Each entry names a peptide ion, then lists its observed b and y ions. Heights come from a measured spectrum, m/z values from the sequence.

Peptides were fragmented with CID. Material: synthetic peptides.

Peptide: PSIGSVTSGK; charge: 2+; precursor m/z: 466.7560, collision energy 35
147.113 1 y1
185.092 27 b2
204.134 2 y2
291.166 4 y3
298.176 8 b3
355.198 5 b4
374.714 3 y8 2+
392.214 9 y4
418.230 1 y9 2+
442.230 2 b5
491.282 6 y5
541.298 3 b6
578.314 16 y6
635.336 100 y7
642.346 1 b7
729.378 1 b8
748.420 88 y8
786.399 1 b9
835.452 47 y9

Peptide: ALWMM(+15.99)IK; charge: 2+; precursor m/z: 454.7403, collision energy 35
147.113 4 y1
185.128 23 b2
260.197 3 y2
362.680 34 y5 2+
371.208 5 b3
407.232 2 y3
419.222 6 y6 2+
502.248 1 b4
538.273 11 y4
649.284 3 b5
724.352 100 y5
762.368 12 b6
837.436 1 y6

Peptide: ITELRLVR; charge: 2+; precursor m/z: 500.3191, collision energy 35
175.119 35 y1
215.139 5 b2
272.190 2 y4 2+
274.187 4 y2
307.187 1 b5 2+
328.732 100 y5 2+
344.182 2 b3
363.729 1 b6 2+
387.271 13 y3
393.253 7 y6 2+
413.263 2 b7 2+
443.777 8 y7 2+
457.266 5 b4
543.373 1 y4
613.367 6 b5
656.457 3 y5
726.451 8 b6
785.499 2 y6
825.519 43 b7
886.547 1 y7

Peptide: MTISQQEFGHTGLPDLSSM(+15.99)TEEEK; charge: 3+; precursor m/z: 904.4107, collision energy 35
276.155 1 y2
346.180 4 b3
391.665 1 y6 2+
405.198 3 y3
433.212 4 b4
435.181 1 y7 2+
478.698 2 y8 2+
534.241 8 y4
535.240 3 y9 2+
561.270 11 b5
580.264 3 b10 2+
592.753 4 y10 2+
635.288 5 y5
641.279 91 y11 2+
659.298 9 b12 2+
689.329 6 b6
697.821 8 y12 2+
715.840 32 b13 2+
726.332 7 y13 2+
764.367 3 b14 2+
782.324 8 y6
821.880 14 b15 2+
845.385 10 y15 2+
869.356 34 y7
873.896 27 y16 2+
878.422 27 b16 2+
921.938 4 b17 2+
947.430 11 y17 2+
956.388 27 y8
965.440 5 b8
965.454 5 b18 2+
1069.472 20 y9
1075.981 13 y19 2+
1089.496 1 b20 2+
1140.010 17 y20 2+
1154.017 6 b21 2+
1159.520 7 b10
1183.526 100 y21 2+
1184.499 30 y10
1218.538 9 b22 2+
1260.568 3 b11
1281.552 62 y11
1283.060 41 b23 2+
1317.589 5 b12
1394.635 1 y12
1430.673 50 b13
1451.657 3 y13
1527.726 1 b14
1552.705 1 y14
1642.753 1 b15
1689.764 1 y15

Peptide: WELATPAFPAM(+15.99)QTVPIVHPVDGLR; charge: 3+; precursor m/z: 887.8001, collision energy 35
280.164 1 y5 2+
288.203 1 y2
316.129 3 b2
345.224 2 y3
397.219 1 y7 2+
429.213 3 b3
460.251 1 y4
500.250 2 b4
551.822 4 y10 2+
559.320 1 y5
601.298 6 b5
601.356 6 y11 2+
651.880 1 y12 2+
656.373 2 y6
698.351 1 b6
715.909 1 y13 2+
769.388 1 b7
789.427 1 y14 2+
793.432 2 y7
873.472 10 y16 2+
892.500 1 y8
916.456 1 b8
947.006 5 y17 2+
982.525 2 y18 2+
1003.514 1 b18 2+
1005.584 1 y9
1013.509 1 b9
1031.051 100 y19 2+
1081.575 24 y20 2+
1084.546 1 b10
1101.574 1 b20 2+
1102.637 6 y10
1117.094 14 y21 2+
1159.088 1 b21 2+
1173.636 15 y22 2+
1201.705 1 y11
1231.582 1 b11
1238.157 1 y23 2+
1244.141 1 b23 2+
1302.753 1 y12
1359.640 1 b12
1430.811 1 y13
1460.688 1 b13
1559.756 1 b14
1577.847 1 y14
1745.937 1 y16
1769.893 1 b16

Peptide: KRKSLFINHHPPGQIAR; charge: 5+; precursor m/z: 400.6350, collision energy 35
123.582 1 y2 2+
138.438 1 b3 3+
143.105 1 b2 2+
175.119 9 y1
180.124 5 y3 2+
207.153 1 b3 2+
244.153 1 y4 2+
246.156 62 y2
250.669 1 b4 2+
254.166 1 b6 3+
285.203 2 b2
292.500 1 y8 3+
307.211 1 b5 2+
321.190 1 y6 2+
329.875 3 b8 3+
359.240 88 y3
369.716 26 y7 2+
375.561 10 b9 3+
376.200 3 y10 3+
413.298 1 b3
413.895 1 y11 3+
421.247 51 b10 3+
437.287 4 b7 2+
438.246 5 y8 2+
453.598 9 b11 3+
485.949 5 b12 3+
487.299 8 y4
494.309 7 b8 2+
504.956 100 b13 3+
506.775 5 y9 2+
529.623 1 y14 3+
544.320 2 y5
547.643 63 b14 3+
562.838 28 b9 2+
563.797 19 y10 2+
572.322 2 y15 3+
585.337 4 b15 3+
609.016 1 b16 3+
613.414 1 b5
620.339 1 y11 2+
624.355 2 y16 3+
631.367 9 b10 2+
641.373 1 y6
679.894 1 b11 2+
693.873 1 y12 2+
738.426 1 y7
760.483 1 b6
793.931 1 y14 2+
820.960 1 b14 2+
873.567 1 b7
877.502 1 b15 2+
1124.669 1 b9

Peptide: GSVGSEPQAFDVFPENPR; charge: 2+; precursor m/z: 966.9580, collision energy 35
272.172 3 y2
301.151 1 b4
386.215 6 y3
388.183 1 b5
515.257 2 y4
517.225 5 b6
596.293 1 y10 2+
612.310 100 y5
614.278 5 b7
660.323 1 y11 2+
708.849 16 y12 2+
742.337 4 b8
759.378 51 y6
773.370 2 y13 2+
813.374 5 b9
816.886 2 y14 2+
845.397 8 y15 2+
858.447 16 y7
894.931 5 y16 2+
938.447 6 y17 2+
973.474 8 y8
1075.469 6 b11
1120.542 13 y9
1174.537 21 b12
1191.579 8 y10
1319.638 2 y11
1321.606 35 b13
1416.691 53 y12
1418.659 15 b14
1545.733 2 y13
1547.701 3 b15
1632.765 1 y14
1661.744 5 b16
1689.787 1 y15
1758.797 1 b17
1788.855 1 y16

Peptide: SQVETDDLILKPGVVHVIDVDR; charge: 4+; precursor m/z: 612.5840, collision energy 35
175.119 1 y1
195.111 1 y3 2+
216.098 100 b2
285.156 1 y7 3+
290.146 1 y2
309.166 1 y5 2+
315.166 40 b3
318.179 1 y8 3+
358.701 2 y6 2+
389.214 14 y3
402.559 1 y11 3+
427.230 17 y7 2+
444.209 12 b4
445.258 7 y12 3+
476.764 4 y8 2+
482.952 2 y13 3+
504.241 6 y4
526.298 1 y9 2+
545.257 4 b5
554.809 6 y10 2+
577.981 8 b16 3+
596.684 84 y16 3+
603.336 16 y11 2+
617.325 19 y5
648.698 1 b18 3+
660.284 2 b6
667.383 15 y12 2+
670.359 4 b12 2+
698.870 1 b13 2+
716.394 18 y6
723.925 24 y13 2+
744.746 16 y20 3+
748.404 2 b14 2+
775.310 5 b7
780.467 12 y14 2+
787.432 2 y21 3+
797.938 1 b15 2+
837.009 6 y15 2+
853.453 4 y7
866.467 2 b16 2+
888.395 2 b8
894.523 6 y16 2+
916.002 2 b17 2+
952.036 3 y17 2+
952.521 3 y8
972.544 1 b18 2+
1001.479 2 b9
1002.560 10 y18 2+
1030.057 11 b19 2+
1051.589 1 y9
1067.081 1 y19 2+
1079.591 1 b20 2+
1108.611 1 y10
1114.563 3 b10
1116.615 1 y20 2+
1205.664 1 y11
1242.658 1 b11

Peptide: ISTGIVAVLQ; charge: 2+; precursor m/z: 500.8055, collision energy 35
147.076 9 y1
201.123 1 b2
260.160 27 y2
302.171 1 b3
359.193 20 b4
359.229 20 y3
430.266 74 y4
472.277 30 b5
529.334 47 y5
571.345 100 b6
642.382 22 b7
642.419 22 y6
699.440 2 y7
741.451 27 b8
800.488 1 y8
854.535 21 b9

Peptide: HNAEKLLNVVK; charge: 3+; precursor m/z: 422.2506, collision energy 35
147.113 26 y1
162.077 1 b3 2+
173.128 1 y3 2+
230.150 1 y4 2+
246.181 14 y2
252.109 31 b2
286.692 2 y5 2+
290.646 1 b5 2+
323.146 12 b3
343.234 37 y6 2+
345.250 8 y3
347.188 58 b6 2+
403.730 20 b7 2+
407.281 23 y7 2+
452.189 69 b4
459.293 57 y4
460.751 20 b8 2+
471.803 4 y8 2+
507.321 36 y9 2+
510.285 29 b9 2+
559.819 32 b10 2+
564.343 58 y10 2+
572.377 100 y5
580.284 51 b5
685.461 49 y6
693.368 5 b6
806.452 3 b7
813.556 4 y7
920.495 1 b8
942.598 1 y8
1019.563 1 b9